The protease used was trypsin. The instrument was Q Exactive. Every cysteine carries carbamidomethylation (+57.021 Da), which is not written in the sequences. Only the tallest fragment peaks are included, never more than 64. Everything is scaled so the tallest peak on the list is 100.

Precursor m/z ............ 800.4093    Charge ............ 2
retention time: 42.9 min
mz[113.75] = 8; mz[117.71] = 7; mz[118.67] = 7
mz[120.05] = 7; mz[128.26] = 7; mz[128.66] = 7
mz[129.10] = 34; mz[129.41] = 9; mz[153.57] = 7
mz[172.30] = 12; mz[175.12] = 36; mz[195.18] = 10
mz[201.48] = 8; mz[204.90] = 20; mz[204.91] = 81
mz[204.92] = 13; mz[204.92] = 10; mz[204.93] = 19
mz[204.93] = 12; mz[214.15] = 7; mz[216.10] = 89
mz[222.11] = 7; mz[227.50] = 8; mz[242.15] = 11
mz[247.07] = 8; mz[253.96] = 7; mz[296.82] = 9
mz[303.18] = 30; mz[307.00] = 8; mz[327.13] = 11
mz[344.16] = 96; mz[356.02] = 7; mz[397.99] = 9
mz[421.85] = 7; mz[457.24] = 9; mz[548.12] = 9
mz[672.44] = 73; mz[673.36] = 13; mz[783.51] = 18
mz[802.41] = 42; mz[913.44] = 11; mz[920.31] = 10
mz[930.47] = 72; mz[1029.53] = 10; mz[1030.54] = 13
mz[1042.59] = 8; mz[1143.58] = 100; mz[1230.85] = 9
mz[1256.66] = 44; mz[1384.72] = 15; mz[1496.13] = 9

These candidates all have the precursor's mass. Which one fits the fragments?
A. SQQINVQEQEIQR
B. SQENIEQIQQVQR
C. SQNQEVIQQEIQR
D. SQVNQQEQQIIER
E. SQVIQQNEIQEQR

SQQINVQEQEIQR, choice A. Count the b and y ions that match: 12 for A, 4 for B, 5 for C, 3 for D and 6 for E.

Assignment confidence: almost certain
Fragment assignments:
- 175.12: y_1
- 303.18: y_2
- 673.36: y_5
- 802.41: y_6
- 930.47: y_7
- 1029.53: y_8
- 1143.58: y_9
- 1256.66: y_10
- 1384.72: y_11
- 216.10: b_2
- 344.16: b_3
- 457.24: b_4
- 913.44: y_7-NH3
- 327.13: b_3-NH3
- 214.15: int QI-CO
- 242.15: int QI